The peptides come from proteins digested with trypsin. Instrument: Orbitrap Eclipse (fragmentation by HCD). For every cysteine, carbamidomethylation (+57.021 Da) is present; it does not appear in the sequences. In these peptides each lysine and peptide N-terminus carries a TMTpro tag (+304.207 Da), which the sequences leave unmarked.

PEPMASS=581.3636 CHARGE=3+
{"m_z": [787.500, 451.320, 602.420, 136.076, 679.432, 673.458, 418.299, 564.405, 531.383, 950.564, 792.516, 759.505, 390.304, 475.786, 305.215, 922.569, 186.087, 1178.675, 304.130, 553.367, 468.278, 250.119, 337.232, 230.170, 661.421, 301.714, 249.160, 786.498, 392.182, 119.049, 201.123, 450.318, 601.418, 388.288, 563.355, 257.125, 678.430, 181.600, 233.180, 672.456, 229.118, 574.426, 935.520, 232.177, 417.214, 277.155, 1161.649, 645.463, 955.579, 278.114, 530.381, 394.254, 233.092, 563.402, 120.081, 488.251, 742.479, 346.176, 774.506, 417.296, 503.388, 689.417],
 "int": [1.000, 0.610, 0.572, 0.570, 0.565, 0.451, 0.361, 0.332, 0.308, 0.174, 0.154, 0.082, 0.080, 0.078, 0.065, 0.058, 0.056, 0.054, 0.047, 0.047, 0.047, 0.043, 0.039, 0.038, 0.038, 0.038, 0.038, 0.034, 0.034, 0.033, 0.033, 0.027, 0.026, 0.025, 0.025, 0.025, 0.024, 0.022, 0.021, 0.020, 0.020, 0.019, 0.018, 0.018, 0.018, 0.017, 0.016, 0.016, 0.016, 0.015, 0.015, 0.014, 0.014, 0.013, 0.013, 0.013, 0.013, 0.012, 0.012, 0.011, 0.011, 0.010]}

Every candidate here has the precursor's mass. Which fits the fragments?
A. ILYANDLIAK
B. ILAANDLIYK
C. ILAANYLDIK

Final answer: C, ILAANYLDIK. Matched b and y ions: 3 for A, 7 for B and 12 for C.

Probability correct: 0.99
Identified fragments: 451.320 y1 +K, 564.405 y2 +I, 679.432 y3 +D, 792.516 y4 +L, 955.579 y5 +Y, 418.299 b1 +I, 531.383 b2 +L, 602.420 b3 +A, 673.458 b4 +A, 787.500 b5 +N, 950.564 b6 +Y, 1178.675 b8 +LD, 661.421 y3-H2O, 774.506 y4-H2O, 1161.649 b8-NH3, 390.304 a1, 503.388 a2, 574.426 a3, 645.463 a4, 759.505 a5, 922.569 a6, 186.087 internal AN, 201.123 internal LD-CO, 229.118 internal LD, 249.160 internal YL-CO, 250.119 internal NY-CO, 257.125 internal AAN, 277.155 internal YL, 278.114 internal NY, 392.182 internal YLD, 136.076 imm. Y, 305.215 cleaved tag